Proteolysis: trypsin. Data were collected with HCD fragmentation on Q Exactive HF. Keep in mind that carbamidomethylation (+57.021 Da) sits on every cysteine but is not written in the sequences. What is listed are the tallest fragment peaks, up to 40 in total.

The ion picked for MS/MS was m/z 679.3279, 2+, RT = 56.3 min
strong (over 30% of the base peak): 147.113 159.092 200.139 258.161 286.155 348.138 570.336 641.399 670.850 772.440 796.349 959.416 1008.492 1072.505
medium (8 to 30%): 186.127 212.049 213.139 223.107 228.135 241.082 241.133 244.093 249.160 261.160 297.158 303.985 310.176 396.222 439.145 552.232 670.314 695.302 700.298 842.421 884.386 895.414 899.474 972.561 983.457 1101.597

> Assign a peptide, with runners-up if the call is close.
WVIYTTEM[Oxidation]NGK
Chance of being right: 0.99

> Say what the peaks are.
258.161 → a2
286.155 → b2
1072.505 → y9
959.416 → y8
159.092 → imm. W
796.349 → y7
147.113 → y1
895.414 → y8-CH4SO
695.302 → y6
670.314 → precursor-H2O²⁺
Probable second peptide in the scan: QEESLMPAQVVK, charge 2, m/z 679.85; its peaks: y6 641.399, y7 772.440, y9 972.561, y10 1101.597